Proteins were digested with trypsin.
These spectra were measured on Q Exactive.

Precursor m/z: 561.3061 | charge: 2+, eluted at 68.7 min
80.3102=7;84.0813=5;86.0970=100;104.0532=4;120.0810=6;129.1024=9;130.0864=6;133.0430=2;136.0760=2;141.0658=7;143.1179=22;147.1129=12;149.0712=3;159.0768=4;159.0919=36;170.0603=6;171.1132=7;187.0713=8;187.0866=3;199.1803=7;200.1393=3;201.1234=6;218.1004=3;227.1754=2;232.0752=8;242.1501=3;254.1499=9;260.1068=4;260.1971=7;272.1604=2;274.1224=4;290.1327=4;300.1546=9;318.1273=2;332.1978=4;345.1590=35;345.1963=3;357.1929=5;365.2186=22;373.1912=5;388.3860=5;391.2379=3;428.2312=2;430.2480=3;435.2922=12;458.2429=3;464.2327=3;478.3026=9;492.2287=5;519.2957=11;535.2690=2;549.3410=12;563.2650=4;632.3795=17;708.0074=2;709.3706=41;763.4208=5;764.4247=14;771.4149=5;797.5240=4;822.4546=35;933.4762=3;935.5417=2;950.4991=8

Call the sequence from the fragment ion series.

The precursor m/z of 561.3061 at charge 2+ translates to a neutral mass of 1120.598 Da.

y ladder, read from the C-terminal end, beginning with water plus a proton (19.018):
y1 147.1129: +128.0951 = K
y3 365.2186: +218.1057 = a gap that fits A + F (order open)
y4 478.3026: +113.0840 = L/I
y5 549.3410: +71.0384 = A
y6 709.3706: +160.0296 = C(+57.02)
y7 822.4546: +113.0840 = L/I
y8 935.5417: +113.0871 = L/I
The last y ion falls 186.06 short of MH+, which corresponds to a gap that fits W, or A + D, or E + G (order open)

Beginning at a proton (1.007), read the b ions from the N-terminus:
b? 187.0713: +186.0640 = a gap that fits W, or A + D, or E + G (order open)
b? 300.1546: +113.0833 = L/I

Result: (186.0640 Da)LLC(cam)AL(218.1057 Da)K, incomplete where a mass is shown. L = Leu or Ile.

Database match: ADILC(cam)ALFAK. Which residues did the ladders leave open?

186.0640 Da is AD, whose residues add up to 186.064.
218.1057 Da is FA, whose residues add up to 218.106.
Its calculated mass is 1120.595 Da, and the precursor gives 1120.598.

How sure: near certain, 99%
Annotation:
mz,ion
86.0970,Imm-L/I
709.3706,y6
345.1590,LC(cam)A internal
822.4546,y7
365.2186,y3
147.1129,y1
549.3410,y5
300.1546,b3
478.3026,y4
129.1024,y1-H2O
232.0752,C(cam)A internal
187.0713,b2
199.1803,IL-CO internal
130.0864,y1-NH3
201.1234,y2-NH3
120.0810,Imm-F
84.0813,Imm-K-NH3
492.2287,C(cam)ALF internal
159.0768,a2
332.1978,ALF internal
274.1224,LC(cam) internal
458.2429,ILC(cam)A internal
200.1393,y2-H2O
935.5417,y8
272.1604,a3
227.1754,IL internal
133.0430,Imm-C(cam)
Probable second peptide in the scan: AVWMLGAMLK (2+, m/z 560.31): b2 171.1132, y2 260.1971, b3 357.1929, y3 391.2379, y5 519.2957, y6 632.3795, y7 763.4208